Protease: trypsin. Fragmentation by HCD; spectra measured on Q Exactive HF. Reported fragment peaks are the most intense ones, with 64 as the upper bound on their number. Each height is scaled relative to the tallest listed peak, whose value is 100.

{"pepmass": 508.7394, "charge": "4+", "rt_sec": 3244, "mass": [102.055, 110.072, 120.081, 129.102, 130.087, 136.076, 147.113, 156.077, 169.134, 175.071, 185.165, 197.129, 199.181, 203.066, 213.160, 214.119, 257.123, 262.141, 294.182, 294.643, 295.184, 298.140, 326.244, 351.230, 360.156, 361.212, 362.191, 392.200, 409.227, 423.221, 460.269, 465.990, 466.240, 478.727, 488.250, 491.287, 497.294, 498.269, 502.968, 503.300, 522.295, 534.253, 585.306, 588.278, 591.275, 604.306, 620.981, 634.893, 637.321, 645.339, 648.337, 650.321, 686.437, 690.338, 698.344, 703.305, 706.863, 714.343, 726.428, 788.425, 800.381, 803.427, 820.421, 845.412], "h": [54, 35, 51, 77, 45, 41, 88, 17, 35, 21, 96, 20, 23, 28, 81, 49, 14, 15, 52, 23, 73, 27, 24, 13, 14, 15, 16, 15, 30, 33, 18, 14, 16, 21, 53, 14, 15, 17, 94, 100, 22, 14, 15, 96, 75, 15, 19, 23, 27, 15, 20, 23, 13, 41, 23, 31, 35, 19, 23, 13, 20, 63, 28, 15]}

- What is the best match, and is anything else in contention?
  KPFDPENTEEAEFHVDK (prob. 99%)

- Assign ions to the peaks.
  imm. E (102.06), imm. H (110.07), imm. F (120.08), y1-H2O (129.10), y1-NH3 (130.09), y1 (147.11), y2 (262.14), y3 (361.21), y8-H2O++ (478.73), b4 (488.25), y4 (498.27), b5 (585.31), y5 (645.34), b6 (714.34), y7 (845.41)
Apparently also in the isolation window: ILRQTNYDVFEK/3 at m/z 509.27, with y4 (522.30), y5 (637.32), b6 (726.43), y6 (800.38)